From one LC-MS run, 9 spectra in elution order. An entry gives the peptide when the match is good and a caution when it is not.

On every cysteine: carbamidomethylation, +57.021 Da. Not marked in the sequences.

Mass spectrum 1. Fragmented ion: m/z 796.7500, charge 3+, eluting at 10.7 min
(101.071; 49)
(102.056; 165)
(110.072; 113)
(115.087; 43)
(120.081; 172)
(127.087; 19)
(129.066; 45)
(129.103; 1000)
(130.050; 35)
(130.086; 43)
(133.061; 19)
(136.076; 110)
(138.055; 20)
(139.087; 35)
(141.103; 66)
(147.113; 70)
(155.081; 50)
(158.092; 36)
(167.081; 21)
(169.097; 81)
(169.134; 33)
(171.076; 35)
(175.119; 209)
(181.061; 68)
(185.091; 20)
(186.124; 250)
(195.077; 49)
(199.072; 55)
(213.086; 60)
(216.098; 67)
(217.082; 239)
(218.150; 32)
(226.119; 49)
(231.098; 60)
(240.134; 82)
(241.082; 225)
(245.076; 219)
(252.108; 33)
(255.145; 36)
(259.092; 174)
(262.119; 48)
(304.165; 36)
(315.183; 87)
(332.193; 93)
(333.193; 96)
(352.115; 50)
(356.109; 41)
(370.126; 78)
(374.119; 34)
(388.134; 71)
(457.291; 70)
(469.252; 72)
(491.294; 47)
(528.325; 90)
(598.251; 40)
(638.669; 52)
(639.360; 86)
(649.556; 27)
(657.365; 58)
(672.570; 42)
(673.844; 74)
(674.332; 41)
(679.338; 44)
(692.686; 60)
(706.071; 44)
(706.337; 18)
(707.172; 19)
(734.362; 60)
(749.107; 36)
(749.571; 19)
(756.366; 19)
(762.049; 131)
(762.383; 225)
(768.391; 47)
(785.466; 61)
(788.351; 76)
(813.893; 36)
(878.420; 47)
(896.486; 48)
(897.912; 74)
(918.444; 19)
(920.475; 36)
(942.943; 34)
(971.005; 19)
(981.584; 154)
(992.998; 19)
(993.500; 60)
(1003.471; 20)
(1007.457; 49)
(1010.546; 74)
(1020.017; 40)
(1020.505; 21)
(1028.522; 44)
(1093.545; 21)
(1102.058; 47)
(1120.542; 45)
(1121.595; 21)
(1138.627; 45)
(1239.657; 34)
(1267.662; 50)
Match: GKFNTSDVSAIEKNKEGLHNAK picked at isotope +1 (0.85)
Stretches of unproven order: G1-K2, S6-I11, G17-L18
Peaks accounted for: 147.113: y1+ | 218.150: y2+ | 332.193: y3+ | 469.252: y4+ | 639.360: y6+ | 768.391: y7+ | 896.486: y8+ | 1010.546: y9+ | 1138.627: y10+ | 1267.662: y11+ | 920.475: y17++ | 971.005: y18++ | 186.124: b2+ | 333.193: b3+ | 1120.542: b11+ | 1028.522: b19++ | 129.103: y1-H2O+ | 130.086: y1-NH3+ | 993.500: y9-NH3+ | 1121.595: y10-NH3+ | 169.097: b2-NH3+ | 315.183: b3-H2O+ | 158.092: b3-H2O++ | 918.444: b9-H2O+ | 1020.017: b19-NH3++ | 102.056: Imm-E | 110.072: Imm-H | 120.081: Imm-F

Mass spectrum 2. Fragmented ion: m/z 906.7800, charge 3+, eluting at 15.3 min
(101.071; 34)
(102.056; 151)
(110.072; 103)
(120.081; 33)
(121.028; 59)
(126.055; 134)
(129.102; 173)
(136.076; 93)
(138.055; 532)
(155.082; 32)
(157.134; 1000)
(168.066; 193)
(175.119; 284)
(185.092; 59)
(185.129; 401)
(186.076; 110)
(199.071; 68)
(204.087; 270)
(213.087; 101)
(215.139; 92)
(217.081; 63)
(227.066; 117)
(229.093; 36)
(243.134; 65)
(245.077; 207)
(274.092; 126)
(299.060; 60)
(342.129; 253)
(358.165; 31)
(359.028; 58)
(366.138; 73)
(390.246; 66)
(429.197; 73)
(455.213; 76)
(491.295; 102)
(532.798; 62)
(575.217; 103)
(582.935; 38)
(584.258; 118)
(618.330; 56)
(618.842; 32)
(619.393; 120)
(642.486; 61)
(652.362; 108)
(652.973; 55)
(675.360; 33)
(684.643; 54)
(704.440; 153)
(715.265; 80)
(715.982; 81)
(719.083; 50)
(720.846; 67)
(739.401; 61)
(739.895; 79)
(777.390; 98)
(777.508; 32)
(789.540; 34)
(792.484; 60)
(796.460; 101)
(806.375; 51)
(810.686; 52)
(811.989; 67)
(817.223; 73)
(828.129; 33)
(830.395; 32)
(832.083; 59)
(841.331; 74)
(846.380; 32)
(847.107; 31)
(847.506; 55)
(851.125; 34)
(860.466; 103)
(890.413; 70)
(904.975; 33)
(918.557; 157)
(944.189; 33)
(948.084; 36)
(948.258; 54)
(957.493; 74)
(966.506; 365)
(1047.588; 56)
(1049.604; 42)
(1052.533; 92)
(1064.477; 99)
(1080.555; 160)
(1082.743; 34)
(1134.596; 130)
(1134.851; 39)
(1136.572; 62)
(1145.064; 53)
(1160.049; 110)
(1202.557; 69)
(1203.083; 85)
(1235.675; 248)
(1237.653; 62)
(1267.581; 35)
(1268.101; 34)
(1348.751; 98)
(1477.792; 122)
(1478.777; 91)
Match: AIEDEGGNPDEIEITSEGNKKTSKR picked at isotope +1 (0.90)
Stretches of unproven order: A1-I2, E3-D4, G6-N8, P9-D10, E11-I12, T15-S16, G18-K20, S23-K24
Peaks accounted for: 175.119: y1+ | 390.246: y3+ | 491.295: y4+ | 619.393: y5+ | 918.557: y8+ | 1047.588: y9+ | 1235.675: y11+ | 618.330: y11++ | 1348.751: y12+ | 1477.792: y13+ | 739.401: y13++ | 860.466: y15++ | 966.506: y17++ | 1080.555: y20++ | 1145.064: y21++ | 185.129: b2+ | 429.197: b4+ | 957.493: y17-H2O++ | 1136.572: y21-NH3++ | 157.134: a2+ | 229.093: int. GGN | 342.129: int. PDE | 455.213: int. PDEI | 584.258: int. PDEIE | 102.056: Imm-E

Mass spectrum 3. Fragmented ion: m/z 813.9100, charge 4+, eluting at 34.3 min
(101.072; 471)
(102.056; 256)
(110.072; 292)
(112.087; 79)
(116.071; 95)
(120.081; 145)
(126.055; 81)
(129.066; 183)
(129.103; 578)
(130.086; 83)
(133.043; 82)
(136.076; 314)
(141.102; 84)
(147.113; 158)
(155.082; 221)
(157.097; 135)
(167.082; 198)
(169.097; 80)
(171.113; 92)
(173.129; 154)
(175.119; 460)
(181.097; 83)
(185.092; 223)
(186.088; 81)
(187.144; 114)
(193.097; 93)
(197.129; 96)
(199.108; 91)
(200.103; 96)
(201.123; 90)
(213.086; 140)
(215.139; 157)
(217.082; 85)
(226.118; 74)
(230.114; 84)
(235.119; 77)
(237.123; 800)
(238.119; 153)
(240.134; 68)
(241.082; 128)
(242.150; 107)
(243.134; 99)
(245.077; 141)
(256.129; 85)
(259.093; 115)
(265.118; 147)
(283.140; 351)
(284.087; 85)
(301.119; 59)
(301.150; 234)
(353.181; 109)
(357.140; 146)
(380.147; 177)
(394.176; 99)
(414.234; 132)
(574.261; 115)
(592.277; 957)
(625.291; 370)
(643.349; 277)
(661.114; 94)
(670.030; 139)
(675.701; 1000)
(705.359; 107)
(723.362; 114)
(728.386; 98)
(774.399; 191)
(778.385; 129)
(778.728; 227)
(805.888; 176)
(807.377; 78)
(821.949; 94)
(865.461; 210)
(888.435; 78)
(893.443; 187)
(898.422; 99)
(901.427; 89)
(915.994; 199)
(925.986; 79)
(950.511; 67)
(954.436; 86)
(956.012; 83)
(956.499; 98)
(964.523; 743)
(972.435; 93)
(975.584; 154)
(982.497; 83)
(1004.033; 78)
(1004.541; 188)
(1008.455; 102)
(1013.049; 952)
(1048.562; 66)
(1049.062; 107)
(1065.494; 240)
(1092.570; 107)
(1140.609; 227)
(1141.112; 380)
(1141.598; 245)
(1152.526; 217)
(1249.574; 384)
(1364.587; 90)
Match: ATQLQGDEEPSAPPTSTQAQQKESIQAVRR picked at isotope +1 (0.80); ATQLQ[Deamidated]GDEEPSAPPTSTQAQQKESIQAVRR (0.05)
Peaks accounted for (top candidate): 175.119: y1+ | 821.949: y14++ | 865.461: y15++ | 915.994: y16++ | 964.523: y17++ | 643.349: y17+++ | 1013.049: y18++ | 675.701: y18+++ | 1048.562: y19++ | 728.386: y20+++ | 1140.609: y21++ | 301.150: b3+ | 414.234: b4+ | 972.435: b9+ | 956.012: y17-NH3++ | 1004.033: y18-H2O++ | 1004.541: y18-NH3++ | 155.082: b2-H2O+ | 283.140: b3-H2O+ | 238.119: int. PSA-H2O | 256.129: int. PSA | 353.181: int. PSAP | 101.072: Imm-Q | 102.056: Imm-E | 112.087: Imm-R-NH3 | 1049.062: y19++ isotope | 1141.112: y21++ isotope

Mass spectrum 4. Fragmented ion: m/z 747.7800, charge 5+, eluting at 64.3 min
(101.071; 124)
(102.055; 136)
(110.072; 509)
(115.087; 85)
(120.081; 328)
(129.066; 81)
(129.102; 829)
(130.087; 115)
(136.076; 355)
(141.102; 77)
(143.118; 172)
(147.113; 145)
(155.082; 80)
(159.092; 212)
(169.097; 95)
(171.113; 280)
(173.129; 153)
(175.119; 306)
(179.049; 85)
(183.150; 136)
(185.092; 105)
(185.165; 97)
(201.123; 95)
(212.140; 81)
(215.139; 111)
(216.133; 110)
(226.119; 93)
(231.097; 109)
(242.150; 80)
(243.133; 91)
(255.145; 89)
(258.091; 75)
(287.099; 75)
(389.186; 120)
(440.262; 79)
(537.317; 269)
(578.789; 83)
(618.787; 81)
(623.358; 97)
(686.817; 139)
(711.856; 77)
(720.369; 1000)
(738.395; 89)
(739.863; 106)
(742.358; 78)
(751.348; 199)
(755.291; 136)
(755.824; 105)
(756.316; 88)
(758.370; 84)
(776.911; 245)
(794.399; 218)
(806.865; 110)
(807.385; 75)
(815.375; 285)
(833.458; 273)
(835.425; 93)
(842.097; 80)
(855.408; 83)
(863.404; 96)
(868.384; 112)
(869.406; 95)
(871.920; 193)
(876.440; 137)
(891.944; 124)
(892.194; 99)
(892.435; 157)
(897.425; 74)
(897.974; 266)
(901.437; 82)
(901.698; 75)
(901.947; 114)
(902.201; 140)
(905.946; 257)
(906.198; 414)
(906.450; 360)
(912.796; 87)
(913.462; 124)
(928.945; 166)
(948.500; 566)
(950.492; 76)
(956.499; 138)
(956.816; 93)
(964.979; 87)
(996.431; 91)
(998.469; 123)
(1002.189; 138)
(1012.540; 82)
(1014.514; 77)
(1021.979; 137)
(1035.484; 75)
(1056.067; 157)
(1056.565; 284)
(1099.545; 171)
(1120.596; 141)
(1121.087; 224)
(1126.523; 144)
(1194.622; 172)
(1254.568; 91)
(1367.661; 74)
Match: IGGGDTTEHIQTHFESKTELLPSRPHAPCPPAPR picked at isotope +1 (0.90)
Stretches of unproven order: I1-G2, G3-H9, I10-T12, H13-F14, P22-R24, P25-A27, P28-C29, P31-P33
Peaks accounted for: 175.119: y1+ | 440.262: y4+ | 537.317: y5+ | 794.399: y7+ | 1099.545: y10+ | 720.369: y13++ | 776.911: y14++ | 833.458: y15++ | 897.974: y16++ | 948.500: y17++ | 1012.540: y18++ | 1056.067: y19++ | 1120.596: y20++ | 842.097: y22+++ | 171.113: b2+ | 868.384: b9+ | 255.145: y2-NH3+ | 389.186: y7-NH3++ | 711.856: y13-NH3++ | 143.118: a2+ | 287.099: int. GGGD | 101.071: Imm-Q | 102.055: Imm-E | 110.072: Imm-H | 120.081: Imm-F | 1056.565: y19++ isotope

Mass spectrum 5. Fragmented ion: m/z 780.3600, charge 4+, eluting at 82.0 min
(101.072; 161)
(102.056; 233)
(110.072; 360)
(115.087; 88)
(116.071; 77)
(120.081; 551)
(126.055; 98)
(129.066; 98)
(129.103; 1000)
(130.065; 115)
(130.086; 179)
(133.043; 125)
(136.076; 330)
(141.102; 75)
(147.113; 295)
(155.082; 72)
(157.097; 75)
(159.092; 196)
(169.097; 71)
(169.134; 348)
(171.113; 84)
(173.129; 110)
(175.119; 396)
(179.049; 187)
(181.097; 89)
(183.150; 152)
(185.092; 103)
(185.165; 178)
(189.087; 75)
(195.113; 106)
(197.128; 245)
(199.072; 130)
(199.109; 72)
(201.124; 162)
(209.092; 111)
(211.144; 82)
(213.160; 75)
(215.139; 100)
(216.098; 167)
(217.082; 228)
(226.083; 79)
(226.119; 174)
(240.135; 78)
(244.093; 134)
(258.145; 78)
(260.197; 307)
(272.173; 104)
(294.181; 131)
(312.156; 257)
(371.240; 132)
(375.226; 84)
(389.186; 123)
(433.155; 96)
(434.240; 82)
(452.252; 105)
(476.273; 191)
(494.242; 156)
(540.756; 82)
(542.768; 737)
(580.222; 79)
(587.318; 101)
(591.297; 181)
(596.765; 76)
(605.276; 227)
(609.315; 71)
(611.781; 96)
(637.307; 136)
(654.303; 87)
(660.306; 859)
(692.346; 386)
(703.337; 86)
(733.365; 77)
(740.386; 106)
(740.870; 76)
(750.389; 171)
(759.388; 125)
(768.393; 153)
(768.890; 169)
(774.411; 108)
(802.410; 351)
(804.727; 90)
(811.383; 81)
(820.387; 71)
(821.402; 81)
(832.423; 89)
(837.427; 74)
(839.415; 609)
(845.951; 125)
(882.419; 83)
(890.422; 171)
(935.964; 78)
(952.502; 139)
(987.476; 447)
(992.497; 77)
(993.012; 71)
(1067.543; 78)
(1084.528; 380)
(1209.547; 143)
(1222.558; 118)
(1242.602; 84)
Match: NKEQHLSENEPVDTNSDNN[Deamidated]LFTDTDLK (0.40); NKEQHLSENEPVDTN[Deamidated]SDNNLFTDTDLK (0.20); NKEQHLSENEPVDTNSDN[Deamidated]NLFTDTDLK (0.20); NKEQHLSENEPVDTNSDNNLFTDTDLK picked at isotope +1 (0.20)
Peaks accounted for (top candidate): 147.113: y1+ | 260.197: y2+ | 375.226: y3+ | 476.273: y4+ | 591.297: y5+ | 692.346: y6+ | 839.415: y7+ | 952.502: y8+ | 1067.543: y9+ | 637.307: b5+ | 750.389: b6+ | 837.427: b7+ | 540.756: b9++ | 1209.547: b10+ | 605.276: b10++ | 703.337: b12++ | 811.383: b14++ | 129.103: y1-H2O+ | 130.086: y1-NH3+ | 821.402: y7-H2O+ | 226.119: b2-NH3+ | 733.365: b6-NH3+ | 820.387: b7-NH3+ | 596.765: b10-NH3++ | 609.315: a5+ | 312.156: int. PVD | 433.155: int. TDTD | 101.072: Imm-Q | 102.056: Imm-E | 110.072: Imm-H | 120.081: Imm-F

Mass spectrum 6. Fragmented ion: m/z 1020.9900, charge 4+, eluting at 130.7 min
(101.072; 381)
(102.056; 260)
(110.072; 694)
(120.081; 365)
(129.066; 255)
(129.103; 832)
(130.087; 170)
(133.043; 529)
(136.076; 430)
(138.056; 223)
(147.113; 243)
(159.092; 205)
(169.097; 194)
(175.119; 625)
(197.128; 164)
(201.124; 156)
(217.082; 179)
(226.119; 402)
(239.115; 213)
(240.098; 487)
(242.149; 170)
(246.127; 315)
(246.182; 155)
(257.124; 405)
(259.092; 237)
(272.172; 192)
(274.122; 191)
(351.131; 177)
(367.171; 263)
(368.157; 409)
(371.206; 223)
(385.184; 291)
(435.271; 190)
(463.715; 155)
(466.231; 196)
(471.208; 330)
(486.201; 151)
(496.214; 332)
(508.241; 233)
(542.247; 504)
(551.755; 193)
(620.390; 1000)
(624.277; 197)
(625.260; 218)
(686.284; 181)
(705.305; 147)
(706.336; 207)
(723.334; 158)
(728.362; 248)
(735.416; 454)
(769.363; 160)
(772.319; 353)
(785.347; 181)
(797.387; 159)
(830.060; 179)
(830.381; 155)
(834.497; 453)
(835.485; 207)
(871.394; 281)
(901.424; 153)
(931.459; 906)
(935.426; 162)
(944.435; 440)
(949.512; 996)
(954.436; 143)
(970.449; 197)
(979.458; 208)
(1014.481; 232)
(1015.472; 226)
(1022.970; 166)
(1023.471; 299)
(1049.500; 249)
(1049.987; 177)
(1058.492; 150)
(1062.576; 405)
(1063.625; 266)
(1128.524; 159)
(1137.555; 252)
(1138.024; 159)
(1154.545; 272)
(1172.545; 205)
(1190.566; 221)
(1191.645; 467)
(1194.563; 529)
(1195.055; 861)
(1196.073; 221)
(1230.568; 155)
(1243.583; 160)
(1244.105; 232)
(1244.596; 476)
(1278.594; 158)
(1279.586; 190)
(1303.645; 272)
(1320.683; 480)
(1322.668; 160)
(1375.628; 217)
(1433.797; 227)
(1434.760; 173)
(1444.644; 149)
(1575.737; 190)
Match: RVDVEESEASSSVSISHSASATGN[Deamidated]VCIEEIDVDGKFIR (0.80); RVDVEESEASSSVSISHSASATGNVCIEEIDVDGKFIR picked at isotope +1 (0.20)
Peaks accounted for (top candidate): 175.119: y1+ | 435.271: y3+ | 620.390: y5+ | 735.416: y6+ | 834.497: y7+ | 949.512: y8+ | 1062.576: y9+ | 1191.645: y10+ | 1320.683: y11+ | 797.387: y13++ | 371.206: b3+ | 728.362: b6+ | 944.435: b8+ | 1015.472: b9+ | 508.241: b9++ | 551.755: b10++ | 1375.628: b13+ | 1575.737: b15+ | 979.458: b19++ | 1022.970: b20++ | 1058.492: b21++ | 1195.055: b24++ | 1244.596: b25++ | 830.060: b25+++ | 1303.645: y11-NH3+ | 463.715: b8-H2O++ | 1444.644: b14-H2O+ | 723.334: b14-NH3++ | 935.426: b18-NH3++ | 970.449: b19-H2O++ | 1014.481: b20-NH3++ | 1049.500: b21-H2O++ | 1049.987: b21-NH3++ | 1128.524: b23-H2O++ | 201.124: int. SI | 217.082: int. ES | 246.127: int. CI-CO | 259.092: int. EE | 274.122: int. CI | 102.056: Imm-E | 110.072: Imm-H | 120.081: Imm-F | 133.043: Imm-C(cam) | 1023.471: b20++ isotope

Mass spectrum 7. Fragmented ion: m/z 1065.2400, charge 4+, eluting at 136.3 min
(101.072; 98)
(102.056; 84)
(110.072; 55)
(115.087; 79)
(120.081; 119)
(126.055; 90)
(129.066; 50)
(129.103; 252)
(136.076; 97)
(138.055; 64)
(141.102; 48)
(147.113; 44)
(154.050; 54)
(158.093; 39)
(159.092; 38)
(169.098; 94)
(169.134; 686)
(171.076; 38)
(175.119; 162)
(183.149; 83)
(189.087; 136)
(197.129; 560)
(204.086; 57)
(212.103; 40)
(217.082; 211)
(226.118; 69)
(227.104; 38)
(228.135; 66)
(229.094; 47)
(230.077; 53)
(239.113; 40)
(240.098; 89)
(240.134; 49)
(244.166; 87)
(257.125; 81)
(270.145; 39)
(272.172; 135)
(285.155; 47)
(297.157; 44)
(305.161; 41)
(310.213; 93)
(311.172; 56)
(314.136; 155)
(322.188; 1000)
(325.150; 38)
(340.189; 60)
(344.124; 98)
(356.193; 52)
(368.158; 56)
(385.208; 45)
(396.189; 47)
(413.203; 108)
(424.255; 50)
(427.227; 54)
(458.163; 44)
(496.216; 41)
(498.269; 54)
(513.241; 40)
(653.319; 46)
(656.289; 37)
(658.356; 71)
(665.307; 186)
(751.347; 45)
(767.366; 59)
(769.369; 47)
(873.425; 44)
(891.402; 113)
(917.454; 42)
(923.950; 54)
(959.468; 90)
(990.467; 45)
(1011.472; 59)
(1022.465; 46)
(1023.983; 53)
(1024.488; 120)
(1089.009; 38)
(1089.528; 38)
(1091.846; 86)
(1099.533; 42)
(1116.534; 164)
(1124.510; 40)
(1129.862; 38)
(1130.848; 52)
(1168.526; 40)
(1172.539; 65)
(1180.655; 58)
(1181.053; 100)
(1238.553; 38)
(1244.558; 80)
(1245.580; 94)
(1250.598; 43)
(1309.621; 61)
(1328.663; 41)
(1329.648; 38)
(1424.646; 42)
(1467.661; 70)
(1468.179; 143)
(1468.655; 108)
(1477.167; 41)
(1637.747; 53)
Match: SEPVINNDNPLESNDEKEGQEATCSRP[Oxidation]QIVPEPMDFR (0.45); SEPVINNDNP[Oxidation]LESNDEKEGQEATCSRPQIVPEPMDFR (0.35); SEPVINNDNPLESNDEKEGQEATCSRPQIVPEPM[Oxidation]DFR (0.10)
Peaks accounted for (top candidate): 175.119: y1+ | 322.188: y2+ | 665.307: y5+ | 891.402: y7+ | 990.467: y8+ | 1089.009: y18++ | 1468.655: y25++ | 1022.465: y26+++ | 217.082: b2+ | 314.136: b3+ | 413.203: b4+ | 158.093: y1-NH3+ | 305.161: y2-NH3+ | 189.087: a2+ | 385.208: a4+ | 310.213: int. PVI | 340.189: int. PLE | 344.124: int. PMD | 424.255: int. PVIN | 458.163: int. NNDN | 656.289: int. PLESND | 101.072: Imm-Q | 102.056: Imm-E | 120.081: Imm-F

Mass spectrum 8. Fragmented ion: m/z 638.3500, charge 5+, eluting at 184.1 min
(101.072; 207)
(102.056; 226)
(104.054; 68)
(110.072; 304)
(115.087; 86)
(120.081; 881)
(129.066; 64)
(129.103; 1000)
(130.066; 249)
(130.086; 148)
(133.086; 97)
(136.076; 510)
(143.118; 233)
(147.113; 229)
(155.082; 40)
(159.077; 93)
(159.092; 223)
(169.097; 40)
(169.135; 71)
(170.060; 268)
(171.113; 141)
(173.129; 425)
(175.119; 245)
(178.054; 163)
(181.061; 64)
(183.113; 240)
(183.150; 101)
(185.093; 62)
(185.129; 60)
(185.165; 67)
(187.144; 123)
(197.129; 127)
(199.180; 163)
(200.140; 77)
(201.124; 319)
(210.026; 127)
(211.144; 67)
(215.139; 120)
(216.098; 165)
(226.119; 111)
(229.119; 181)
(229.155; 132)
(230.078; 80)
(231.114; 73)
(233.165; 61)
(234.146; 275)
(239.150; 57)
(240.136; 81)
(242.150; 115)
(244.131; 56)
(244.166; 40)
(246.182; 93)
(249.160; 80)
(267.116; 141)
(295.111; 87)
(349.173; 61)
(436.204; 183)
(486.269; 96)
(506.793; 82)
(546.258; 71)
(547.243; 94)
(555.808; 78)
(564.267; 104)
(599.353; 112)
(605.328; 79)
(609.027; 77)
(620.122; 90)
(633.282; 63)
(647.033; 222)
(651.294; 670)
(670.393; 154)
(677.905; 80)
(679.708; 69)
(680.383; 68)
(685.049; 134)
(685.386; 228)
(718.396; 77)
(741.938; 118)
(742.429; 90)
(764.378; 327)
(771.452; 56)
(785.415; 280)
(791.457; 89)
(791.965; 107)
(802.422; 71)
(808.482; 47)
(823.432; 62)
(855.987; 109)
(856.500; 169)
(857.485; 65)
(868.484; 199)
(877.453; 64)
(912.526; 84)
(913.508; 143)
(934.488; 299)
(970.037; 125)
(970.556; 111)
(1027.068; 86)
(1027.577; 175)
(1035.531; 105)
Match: VRTELADKVTKLQVELDNVTGLLSQSDSK picked at isotope +1 (0.90)
Stretches of unproven order: V1-E4, T10-L12
Peaks accounted for: 147.113: y1+ | 234.146: y2+ | 349.173: y3+ | 436.204: y4+ | 564.267: y5+ | 651.294: y6+ | 764.378: y7+ | 877.453: y8+ | 934.488: y9+ | 1035.531: y10+ | 486.269: b4+ | 599.353: b5+ | 670.393: b6+ | 785.415: b7+ | 913.508: b8+ | 506.793: b9++ | 677.905: b12++ | 741.938: b13++ | 791.457: b14++ | 855.987: b15++ | 912.526: b16++ | 970.037: b17++ | 647.033: b17+++ | 1027.068: b18++ | 685.049: b18+++ | 129.103: y1-H2O+ | 130.086: y1-NH3+ | 546.258: y5-H2O+ | 547.243: y5-NH3+ | 633.282: y6-H2O+ | 239.150: b2-NH3+ | 101.072: Imm-Q | 102.056: Imm-E | 685.386: b18+++ isotope | 791.965: b14++ isotope | 1027.577: b18++ isotope

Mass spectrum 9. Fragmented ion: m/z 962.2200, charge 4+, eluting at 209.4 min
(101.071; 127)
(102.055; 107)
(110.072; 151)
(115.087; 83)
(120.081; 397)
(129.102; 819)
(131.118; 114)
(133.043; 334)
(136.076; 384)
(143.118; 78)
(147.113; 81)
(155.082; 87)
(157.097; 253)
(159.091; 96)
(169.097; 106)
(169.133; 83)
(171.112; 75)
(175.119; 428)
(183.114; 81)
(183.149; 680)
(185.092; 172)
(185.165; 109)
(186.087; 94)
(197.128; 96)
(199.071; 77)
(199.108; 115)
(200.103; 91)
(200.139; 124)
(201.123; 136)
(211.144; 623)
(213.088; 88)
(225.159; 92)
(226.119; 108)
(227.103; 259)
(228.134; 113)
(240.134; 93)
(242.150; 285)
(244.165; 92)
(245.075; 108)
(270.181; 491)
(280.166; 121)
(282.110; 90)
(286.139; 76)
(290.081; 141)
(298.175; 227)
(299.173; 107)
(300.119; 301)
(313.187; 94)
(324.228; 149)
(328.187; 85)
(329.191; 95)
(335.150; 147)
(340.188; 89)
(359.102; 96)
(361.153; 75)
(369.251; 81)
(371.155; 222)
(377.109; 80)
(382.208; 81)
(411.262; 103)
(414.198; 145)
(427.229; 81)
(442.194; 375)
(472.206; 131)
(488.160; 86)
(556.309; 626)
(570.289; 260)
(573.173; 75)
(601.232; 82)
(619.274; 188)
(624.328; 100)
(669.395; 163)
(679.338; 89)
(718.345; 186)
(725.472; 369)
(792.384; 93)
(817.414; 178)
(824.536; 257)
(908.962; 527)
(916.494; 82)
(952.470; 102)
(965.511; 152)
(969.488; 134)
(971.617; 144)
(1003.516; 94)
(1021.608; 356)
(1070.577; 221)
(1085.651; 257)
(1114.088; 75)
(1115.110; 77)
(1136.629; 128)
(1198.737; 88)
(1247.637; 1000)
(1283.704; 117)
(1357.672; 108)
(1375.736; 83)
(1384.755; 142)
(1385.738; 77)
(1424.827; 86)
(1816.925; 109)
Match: GVLVDEENICESCLSPILPSDAAKPFSVVVFHCR picked at isotope +1 (0.50); GVLVDEEN[Deamidated]ICESCLSPILPSDAAKPFSVVVFHCR (0.35)
Peaks accounted for (top candidate): 175.119: y1+ | 335.150: y2+ | 472.206: y3+ | 619.274: y4+ | 718.345: y5+ | 817.414: y6+ | 1003.516: y8+ | 1247.637: y10+ | 624.328: y10++ | 1375.736: y11+ | 1816.925: y16+ | 908.962: y16++ | 965.511: y17++ | 1070.577: y19++ | 1114.088: y20++ | 157.097: b2+ | 270.181: b3+ | 369.251: b4+ | 969.488: b9+ | 952.470: b9-NH3+ | 129.102: a2+ | 280.166: int. LSP-H2O | 282.110: int. PSD-H2O | 298.175: int. LSP | 300.119: int. PSD | 324.228: int. PIL | 328.187: int. LVD | 361.153: int. SCL | 371.155: int. PSDA | 411.262: int. LSPI | 442.194: int. PSDAA | 488.160: int. DEEN | 570.289: int. PSDAAK | 102.055: Imm-E | 110.072: Imm-H | 120.081: Imm-F | 133.043: Imm-C(cam)

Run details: In terms of species, the sample is from Homo sapiens. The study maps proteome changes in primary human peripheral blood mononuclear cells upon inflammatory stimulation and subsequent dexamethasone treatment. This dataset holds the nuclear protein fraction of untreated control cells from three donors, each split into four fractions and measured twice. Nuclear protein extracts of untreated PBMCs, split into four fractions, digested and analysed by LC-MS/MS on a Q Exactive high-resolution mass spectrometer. Sample details: material: peripheral blood mononuclear cells; treatment: untreated control; extract: nuclear proteins; method: Q Exactive LC-MS/MS. Enzyme: trypsin. Frag. method: HCD.